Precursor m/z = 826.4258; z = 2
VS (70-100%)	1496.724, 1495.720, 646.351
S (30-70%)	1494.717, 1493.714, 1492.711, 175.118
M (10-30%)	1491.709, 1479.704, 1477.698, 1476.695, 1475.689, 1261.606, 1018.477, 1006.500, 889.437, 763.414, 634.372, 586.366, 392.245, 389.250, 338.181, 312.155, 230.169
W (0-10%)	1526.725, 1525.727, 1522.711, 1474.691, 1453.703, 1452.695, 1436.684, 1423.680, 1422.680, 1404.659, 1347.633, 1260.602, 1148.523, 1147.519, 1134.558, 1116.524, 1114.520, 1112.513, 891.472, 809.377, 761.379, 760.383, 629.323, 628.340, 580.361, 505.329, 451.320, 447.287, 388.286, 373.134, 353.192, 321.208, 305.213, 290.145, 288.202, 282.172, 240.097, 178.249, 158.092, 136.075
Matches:
1) [+304.2071]-SLEEQDQETLR (confidence 99%)
Modifications: a TMTpro tag on the N-terminus
Chemical formula: C62[13C]7H115N17[15N]2O27
Precursor error: -0.9 ppm
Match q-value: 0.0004
Protein match: Nestin (NES, P48681)
Position in protein: 746-756
Assignments: 646.351 -> y5, 175.118 -> y1, 1018.477 -> y8, 392.245 -> b1, 634.372 -> b3, 763.414 -> b4, 1006.500 -> b6, 889.437 -> y7, 389.250 -> y3, 1261.606 -> y10 M+1, 305.213 -> tag ion, 761.379 -> y6, 158.092 -> y1-NH3, 1148.523 -> y9 M+1, 1147.519 -> y9, 891.472 -> b5, 1260.602 -> y10, 505.329 -> b2, 629.323 -> y5-NH3, 628.340 -> y5-H2O, 288.202 -> y2, 1134.558 -> b7, 373.134 -> internal EQD

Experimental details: Species: Homo sapiens. Sample details: strain: IMR-90; material: lung fibroblast culture supernatant (secretome); method: TMT multiplexed, Orbitrap Fusion Lumos; extract: tryptic peptides. The protease here was trypsin.